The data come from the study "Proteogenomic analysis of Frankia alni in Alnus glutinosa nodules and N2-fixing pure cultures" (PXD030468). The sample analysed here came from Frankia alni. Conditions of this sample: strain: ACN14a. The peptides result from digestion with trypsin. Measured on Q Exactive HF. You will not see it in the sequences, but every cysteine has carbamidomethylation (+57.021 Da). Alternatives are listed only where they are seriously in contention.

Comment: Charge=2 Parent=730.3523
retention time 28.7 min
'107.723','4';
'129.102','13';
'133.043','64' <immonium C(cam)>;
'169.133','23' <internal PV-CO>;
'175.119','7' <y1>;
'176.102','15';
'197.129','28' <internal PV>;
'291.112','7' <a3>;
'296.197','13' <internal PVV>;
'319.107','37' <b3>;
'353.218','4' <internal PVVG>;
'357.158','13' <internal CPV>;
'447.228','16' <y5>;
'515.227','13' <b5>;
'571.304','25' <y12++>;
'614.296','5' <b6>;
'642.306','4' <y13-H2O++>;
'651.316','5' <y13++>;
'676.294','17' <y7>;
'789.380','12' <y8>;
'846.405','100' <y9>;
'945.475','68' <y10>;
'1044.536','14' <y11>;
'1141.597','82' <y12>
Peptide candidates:
#1 TGCPVVGINDSGGAR, 99%
Chemical formula: C58H98N20O22S | Theoretical neutral mass: 1458.6885 Da | Intensity explained: 95% | Bonds covered: 9 of 14 | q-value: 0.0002 | Protein match: Propionyl-CoA carboxylase beta chain (PCCase) (Propanoyl-CoA:carbon dioxide ligase) (pcc, Q0RRE6) | Protein positions: 86-100 | Stretches of unproven order: T1-G2, N9-D10, S11-A14